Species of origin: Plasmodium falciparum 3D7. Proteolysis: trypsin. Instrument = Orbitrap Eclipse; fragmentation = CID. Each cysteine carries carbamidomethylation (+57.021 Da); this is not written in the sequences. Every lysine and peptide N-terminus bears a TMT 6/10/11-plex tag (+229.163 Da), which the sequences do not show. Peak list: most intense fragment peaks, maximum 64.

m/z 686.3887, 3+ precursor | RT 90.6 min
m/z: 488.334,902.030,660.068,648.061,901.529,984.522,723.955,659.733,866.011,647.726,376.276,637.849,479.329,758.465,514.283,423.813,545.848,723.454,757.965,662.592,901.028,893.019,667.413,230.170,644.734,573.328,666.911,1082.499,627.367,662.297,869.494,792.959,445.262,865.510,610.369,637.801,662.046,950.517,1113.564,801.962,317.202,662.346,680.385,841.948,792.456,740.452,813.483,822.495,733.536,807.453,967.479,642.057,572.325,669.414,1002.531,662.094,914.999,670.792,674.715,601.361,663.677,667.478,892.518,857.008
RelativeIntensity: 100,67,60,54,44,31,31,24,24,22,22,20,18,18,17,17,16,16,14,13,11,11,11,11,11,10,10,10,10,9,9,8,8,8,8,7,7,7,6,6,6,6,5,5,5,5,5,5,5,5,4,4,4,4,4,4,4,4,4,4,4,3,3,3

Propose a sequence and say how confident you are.
SQS(+79.97)IIEDELKK, confident

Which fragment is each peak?
* 230.170 = cleaved tag
* 317.202 = b_1
* 376.276 = y_1
* 423.813 = y_3++
* 445.262 = b_2
* 479.329 = y_4-H2O++
* 488.334 = y_4++
* 514.283 = b_3-H3PO4
* 545.848 = y_5++
* 601.361 = y_6-H2O++
* 610.369 = y_6++
* 627.367 = b_4-H3PO4
* 666.911 = y_7++
* 667.413 = y_7++ M+1
* 680.385 = p-H2O+++
* 723.454 = y_8++
* 733.536 = y_2
* 740.452 = b_5-H3PO4
* 757.965 = y_9-H3PO4++
* 758.465 = y_9-H3PO4++ M+1
* 792.456 = b_10-H3PO4++
* 792.959 = b_10-H3PO4++ M+1
* 869.494 = b_6-H3PO4
* 967.479 = b_6
* 984.522 = b_7-H3PO4
* 1082.499 = b_7
* 1113.564 = b_8-H3PO4